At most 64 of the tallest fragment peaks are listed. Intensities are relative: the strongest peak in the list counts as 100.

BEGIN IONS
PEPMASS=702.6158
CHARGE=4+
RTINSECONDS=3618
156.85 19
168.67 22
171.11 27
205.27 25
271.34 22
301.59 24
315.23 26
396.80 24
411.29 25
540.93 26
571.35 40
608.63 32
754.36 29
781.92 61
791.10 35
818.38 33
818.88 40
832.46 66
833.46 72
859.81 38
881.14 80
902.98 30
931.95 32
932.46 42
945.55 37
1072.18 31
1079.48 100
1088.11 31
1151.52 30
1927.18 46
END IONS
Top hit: RISITFGGINLEDIKAPEC[Carbamidomethyl]FEIER, weak
Labelled peaks:
| m/z | ion |
|---|---|
| 571.35 | b5 |
| 818.38 | y13++ |
| 818.88 | y13++ M+1 |
| 832.46 | b8 |
| 931.95 | y15++ |
| 932.46 | y15++ M+1 |
| 945.55 | b9 |
| 1079.48 | y8 |

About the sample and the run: Digestion: trypsin. Recorded with HCD fragmentation (instrument: Orbitrap Fusion Lumos).